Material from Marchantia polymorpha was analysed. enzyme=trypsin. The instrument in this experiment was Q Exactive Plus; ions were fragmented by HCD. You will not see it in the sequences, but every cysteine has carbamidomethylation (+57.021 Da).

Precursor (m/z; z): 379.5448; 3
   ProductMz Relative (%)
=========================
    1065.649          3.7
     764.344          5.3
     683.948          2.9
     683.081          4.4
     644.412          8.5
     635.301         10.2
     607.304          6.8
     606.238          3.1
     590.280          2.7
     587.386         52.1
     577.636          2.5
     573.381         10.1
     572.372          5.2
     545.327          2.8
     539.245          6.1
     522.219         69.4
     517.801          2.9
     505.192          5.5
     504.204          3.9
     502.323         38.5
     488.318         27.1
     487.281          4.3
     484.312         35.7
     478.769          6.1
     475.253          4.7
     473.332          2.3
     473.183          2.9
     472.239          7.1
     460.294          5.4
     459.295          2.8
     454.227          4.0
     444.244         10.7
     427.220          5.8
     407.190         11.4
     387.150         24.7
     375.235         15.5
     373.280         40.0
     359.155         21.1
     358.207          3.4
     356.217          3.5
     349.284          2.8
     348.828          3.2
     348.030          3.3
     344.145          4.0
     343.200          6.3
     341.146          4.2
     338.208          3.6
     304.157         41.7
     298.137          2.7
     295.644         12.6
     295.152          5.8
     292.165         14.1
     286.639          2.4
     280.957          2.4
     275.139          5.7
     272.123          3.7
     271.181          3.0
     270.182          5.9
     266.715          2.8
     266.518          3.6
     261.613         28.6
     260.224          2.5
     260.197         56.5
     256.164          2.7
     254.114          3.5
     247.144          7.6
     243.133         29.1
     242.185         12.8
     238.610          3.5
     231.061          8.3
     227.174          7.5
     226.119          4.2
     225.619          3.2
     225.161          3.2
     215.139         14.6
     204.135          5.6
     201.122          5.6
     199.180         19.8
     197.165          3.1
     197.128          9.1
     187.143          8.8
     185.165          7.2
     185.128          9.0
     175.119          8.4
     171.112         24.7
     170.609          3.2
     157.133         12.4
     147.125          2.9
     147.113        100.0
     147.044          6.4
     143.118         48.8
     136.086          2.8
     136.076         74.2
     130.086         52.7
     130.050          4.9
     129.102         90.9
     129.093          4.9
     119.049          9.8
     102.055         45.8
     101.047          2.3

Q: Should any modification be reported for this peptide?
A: Modifications to report: none.

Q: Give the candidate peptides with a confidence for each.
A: YKDDIELLK
Est. probability: 99%
Alternative assignments: none found

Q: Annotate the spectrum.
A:
- y1, 147.113
- y2, 260.197
- y3, 373.280
- y3++, 187.143
- y4, 502.323
- y8++, 487.281
- b2, 292.165
- b3, 407.190
- b4, 522.219
- b4++, 261.613
- b5, 635.301
- b6, 764.344
- y1-H2O, 129.102
- y1-NH3, 130.086
- y2-H2O, 242.185
- y4-H2O, 484.312
- y8-NH3++, 478.769
- b2-NH3, 275.139
- b4-H2O, 504.204
- b4-NH3, 505.192
- a5, 607.304
- int LL-CO, 199.180
- int IE-CO, 215.139
- int LL, 227.174
- int DD, 231.061
- int IE, 243.133
- int IEL-H2O, 338.208
- int DDI, 344.145
- int IEL, 356.217
- int KDD, 359.155
- int KDDI, 472.239
- immonium E, 102.055
- immonium Y, 136.076

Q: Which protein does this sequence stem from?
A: Beta-glucosidase (AXG93_115s1620, A0A176W777), residues 130 to 138; it is shared, with other genes numbering 1.